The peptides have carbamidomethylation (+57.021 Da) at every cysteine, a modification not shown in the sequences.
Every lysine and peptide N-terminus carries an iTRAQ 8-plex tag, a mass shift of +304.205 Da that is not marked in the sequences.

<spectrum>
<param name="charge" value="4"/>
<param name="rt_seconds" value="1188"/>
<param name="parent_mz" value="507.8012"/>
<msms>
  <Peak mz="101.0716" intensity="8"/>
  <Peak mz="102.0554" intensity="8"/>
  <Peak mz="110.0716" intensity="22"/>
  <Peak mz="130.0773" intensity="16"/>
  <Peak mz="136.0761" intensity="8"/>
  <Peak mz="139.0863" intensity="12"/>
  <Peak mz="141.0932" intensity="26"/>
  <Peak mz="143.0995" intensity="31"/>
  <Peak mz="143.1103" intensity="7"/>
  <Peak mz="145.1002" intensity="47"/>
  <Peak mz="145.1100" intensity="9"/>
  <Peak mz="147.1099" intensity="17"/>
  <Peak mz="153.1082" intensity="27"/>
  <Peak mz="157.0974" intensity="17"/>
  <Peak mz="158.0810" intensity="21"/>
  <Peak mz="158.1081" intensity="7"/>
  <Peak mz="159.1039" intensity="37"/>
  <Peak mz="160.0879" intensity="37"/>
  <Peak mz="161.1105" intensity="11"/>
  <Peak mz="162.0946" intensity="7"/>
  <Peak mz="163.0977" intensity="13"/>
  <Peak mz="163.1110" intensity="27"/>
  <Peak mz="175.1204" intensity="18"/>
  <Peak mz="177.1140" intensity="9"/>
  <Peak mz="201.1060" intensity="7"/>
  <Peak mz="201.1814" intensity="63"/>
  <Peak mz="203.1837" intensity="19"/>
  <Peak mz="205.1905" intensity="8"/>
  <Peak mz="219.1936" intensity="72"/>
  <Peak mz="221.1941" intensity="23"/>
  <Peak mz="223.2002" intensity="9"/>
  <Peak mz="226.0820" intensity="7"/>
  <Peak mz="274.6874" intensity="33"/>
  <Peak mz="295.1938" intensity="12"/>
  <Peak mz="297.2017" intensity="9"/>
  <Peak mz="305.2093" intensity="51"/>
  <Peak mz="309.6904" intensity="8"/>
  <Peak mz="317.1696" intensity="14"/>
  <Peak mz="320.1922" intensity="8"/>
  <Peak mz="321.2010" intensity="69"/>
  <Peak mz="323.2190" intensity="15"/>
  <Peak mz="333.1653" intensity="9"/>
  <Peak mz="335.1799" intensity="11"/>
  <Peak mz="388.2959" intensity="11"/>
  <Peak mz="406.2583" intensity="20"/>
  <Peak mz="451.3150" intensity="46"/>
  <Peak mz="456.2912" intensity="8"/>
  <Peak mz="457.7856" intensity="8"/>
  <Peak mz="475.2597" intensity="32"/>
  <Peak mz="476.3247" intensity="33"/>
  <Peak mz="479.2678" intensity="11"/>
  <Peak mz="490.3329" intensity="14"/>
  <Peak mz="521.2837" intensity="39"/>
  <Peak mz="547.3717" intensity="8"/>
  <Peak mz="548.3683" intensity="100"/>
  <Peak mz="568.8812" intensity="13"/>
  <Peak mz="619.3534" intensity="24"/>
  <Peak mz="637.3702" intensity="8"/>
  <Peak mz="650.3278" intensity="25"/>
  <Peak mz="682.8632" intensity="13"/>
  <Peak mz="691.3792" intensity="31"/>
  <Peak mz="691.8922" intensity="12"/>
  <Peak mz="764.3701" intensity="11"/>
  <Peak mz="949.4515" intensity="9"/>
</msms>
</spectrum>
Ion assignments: 548.3683 is y2, 305.2093 is tag ion, 451.3150 is y1, 521.2837 is b2, 274.6874 is y2++, 691.3792 is b7++, 650.3278 is b3, 406.2583 is b1, 568.8812 is y5++, 682.8632 is b7-NH3++, 764.3701 is b4, 949.4515 is b6, 102.0554 is immonium E, 101.0716 is immonium Q
Best hit: TDENQGKVPK
Confidence in the match: very high
Chemical formula: C67[13C]21H150N23[15N]3O27
Precursor mass error: -1.1 ppm
Matched intensity: 30%
Backbone bonds with an ion: 9 of 9
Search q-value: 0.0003
Measured neutral mass: 2027.176 Da
Order not shown by the fragments: none

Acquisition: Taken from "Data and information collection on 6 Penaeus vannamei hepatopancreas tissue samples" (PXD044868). Source species: Penaeus vannamei. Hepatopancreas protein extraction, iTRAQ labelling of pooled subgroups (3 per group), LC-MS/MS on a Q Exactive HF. Protease: trypsin. The peptides were measured on Q Exactive HF.